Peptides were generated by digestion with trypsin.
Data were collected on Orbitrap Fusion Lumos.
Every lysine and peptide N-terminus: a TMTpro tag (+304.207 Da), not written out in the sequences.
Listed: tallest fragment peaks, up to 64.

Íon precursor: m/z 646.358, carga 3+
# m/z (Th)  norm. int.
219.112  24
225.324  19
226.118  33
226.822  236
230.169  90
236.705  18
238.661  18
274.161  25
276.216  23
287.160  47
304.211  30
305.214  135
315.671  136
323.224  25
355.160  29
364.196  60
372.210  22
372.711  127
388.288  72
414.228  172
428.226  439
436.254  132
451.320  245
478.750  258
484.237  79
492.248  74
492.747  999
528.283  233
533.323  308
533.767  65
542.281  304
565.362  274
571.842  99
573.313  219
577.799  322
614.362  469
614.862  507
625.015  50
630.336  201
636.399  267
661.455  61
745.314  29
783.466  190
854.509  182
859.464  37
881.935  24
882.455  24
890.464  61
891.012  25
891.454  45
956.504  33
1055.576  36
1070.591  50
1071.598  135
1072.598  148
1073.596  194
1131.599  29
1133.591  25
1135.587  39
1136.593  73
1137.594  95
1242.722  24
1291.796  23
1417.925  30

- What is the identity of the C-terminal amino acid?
  K = lysine.

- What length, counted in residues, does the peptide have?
  12 amino acid residues.

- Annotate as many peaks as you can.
  492.747 (b6++); 428.226 (b5++); 577.799 (b8++); 542.281 (b7++); 565.362 (y2); 636.399 (y3); 451.320 (y1); 573.313 (b2); 630.336 (b3); 783.466 (y4); 854.509 (y5); 315.671 (b3++); 305.214 (intact tag); 436.254 (b1); 484.237 (b6-NH3++); 533.767 (b7-NH3++); 364.196 (b4++); 287.160 (b2++); 226.118 (internal PQ); 355.160 (internal PQE); 219.112 (internal AF)

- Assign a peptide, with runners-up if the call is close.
  MHGPQEVAFANK, almost certain, 99%